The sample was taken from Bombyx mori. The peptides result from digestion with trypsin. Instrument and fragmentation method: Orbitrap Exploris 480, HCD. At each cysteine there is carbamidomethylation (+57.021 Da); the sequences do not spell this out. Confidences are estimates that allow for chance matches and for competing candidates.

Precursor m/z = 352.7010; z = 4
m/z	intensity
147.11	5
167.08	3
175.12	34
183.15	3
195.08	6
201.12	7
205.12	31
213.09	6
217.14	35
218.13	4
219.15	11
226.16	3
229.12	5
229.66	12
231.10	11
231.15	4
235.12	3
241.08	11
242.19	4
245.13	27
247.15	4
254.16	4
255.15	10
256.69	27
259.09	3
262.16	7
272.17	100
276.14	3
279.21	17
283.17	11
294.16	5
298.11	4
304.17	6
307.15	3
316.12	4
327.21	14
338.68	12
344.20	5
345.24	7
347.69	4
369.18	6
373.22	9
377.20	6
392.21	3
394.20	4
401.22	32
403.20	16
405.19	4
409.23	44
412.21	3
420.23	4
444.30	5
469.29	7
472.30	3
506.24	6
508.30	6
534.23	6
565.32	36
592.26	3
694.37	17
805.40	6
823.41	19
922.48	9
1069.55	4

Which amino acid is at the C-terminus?
Arginine (R)

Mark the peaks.
175.12 -> y1; 201.12 -> internal VE-CO; 205.12 -> y3++; 217.14 -> internal PF-CO; 219.15 -> internal FV-CO; 226.16 -> internal KP; 229.12 -> internal VE; 231.10 -> internal EE-CO; 235.12 -> internal HP; 241.08 -> internal EE-H2O; 242.19 -> b2; 245.13 -> internal PF; 247.15 -> internal FV; 255.15 -> y2-NH3; 259.09 -> internal EE; 272.17 -> y2; 283.17 -> y5++; 294.16 -> internal GVH; 298.11 -> internal EEG-H2O; 316.12 -> internal EEG; 338.68 -> y6-H2O++; 347.69 -> y6++; 373.22 -> internal KPF; 392.21 -> y3-NH3; 403.20 -> y7-H2O++; 409.23 -> y3; 412.21 -> y7++; 469.29 -> b4-NH3; 472.30 -> internal KPFV; 508.30 -> y4; 565.32 -> y5; 694.37 -> y6; 805.40 -> y7-H2O; 823.41 -> y7; 922.48 -> y8; 1069.55 -> y9

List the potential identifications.
LKPFVEEGVHPR
Certainty: almost certain, 99%

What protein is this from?
T-complex protein 1 subunit eta (A0A8R2APR7), residues 107 to 118.

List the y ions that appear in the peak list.
y1, y2, y3, y4, y5, y6, y7, y8 and y9.

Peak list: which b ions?
b2.